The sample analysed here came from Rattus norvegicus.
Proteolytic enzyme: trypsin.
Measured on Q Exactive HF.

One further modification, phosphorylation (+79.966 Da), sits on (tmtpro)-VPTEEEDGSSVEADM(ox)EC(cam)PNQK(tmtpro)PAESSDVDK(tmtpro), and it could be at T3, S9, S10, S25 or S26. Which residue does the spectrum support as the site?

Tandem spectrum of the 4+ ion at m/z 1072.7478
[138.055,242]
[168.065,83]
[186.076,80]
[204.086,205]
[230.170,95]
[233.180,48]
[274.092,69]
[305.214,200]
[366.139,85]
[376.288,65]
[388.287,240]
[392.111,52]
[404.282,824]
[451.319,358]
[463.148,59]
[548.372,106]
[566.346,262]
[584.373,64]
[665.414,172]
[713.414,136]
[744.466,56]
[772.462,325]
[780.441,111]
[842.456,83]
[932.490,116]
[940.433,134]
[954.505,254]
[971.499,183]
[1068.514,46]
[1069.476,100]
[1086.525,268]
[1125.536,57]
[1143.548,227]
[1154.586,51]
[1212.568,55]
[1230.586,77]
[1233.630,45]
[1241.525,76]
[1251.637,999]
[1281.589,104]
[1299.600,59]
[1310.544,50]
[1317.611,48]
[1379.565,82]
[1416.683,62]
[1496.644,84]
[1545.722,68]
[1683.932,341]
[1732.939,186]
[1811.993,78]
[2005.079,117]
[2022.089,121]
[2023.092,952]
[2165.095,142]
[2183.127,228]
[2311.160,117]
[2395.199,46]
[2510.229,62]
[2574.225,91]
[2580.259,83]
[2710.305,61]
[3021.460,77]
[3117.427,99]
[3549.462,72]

Putting the modification on T3 matches b5 at 940.433, b6 at 1069.476 and b8 at 1241.525; putting it on S9 does not. T3 accounts for b5 at 940.433, b6 at 1069.476 and b8 at 1241.525, which S10 cannot do. y9 at 1251.637, y10 at 1683.932 and y13 at 2023.092: consistent with T3, not with S25. Site: T3. Peptide: (tmtpro)-VPT(ph)EEEDGSSVEADM(ox)EC(cam)PNQK(tmtpro)PAESSDVDK(tmtpro).

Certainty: firm
Labelled peaks: {"1251.637": "y9", "2023.092": "y13", "404.282": "b1", "451.319": "y1", "1683.932": "y10", "772.462": "PNQK(tmtpro) internal", "1086.525": "b7-H3PO4", "566.346": "y2", "954.505": "y6", "2183.127": "y14", "1143.548": "b8-H3PO4", "305.214": "cleaved tag", "971.499": "b6-H3PO4", "665.414": "y3", "2165.095": "y14-H2O", "713.414": "b4-H3PO4", "940.433": "b5", "2005.079": "y13-H2O", "780.441": "y4", "1069.476": "b6", "2574.225": "y17", "1496.644": "b11-H2O", "842.456": "b5-H3PO4", "1811.993": "y11", "1230.586": "b9-H3PO4", "1241.525": "b8", "1545.722": "b12-H3PO4", "376.288": "a1", "584.373": "b3-H3PO4", "1416.683": "b11-H3PO4", "2510.229": "y17-CH4SO", "2710.305": "y19-CH4SO", "463.148": "EADM(ox) internal", "392.111": "DM(ox)E internal", "1154.586": "y8", "1310.544": "b9-H2O", "1317.611": "b10-H3PO4", "2395.199": "y16-CH4SO", "1233.630": "y9-H2O"}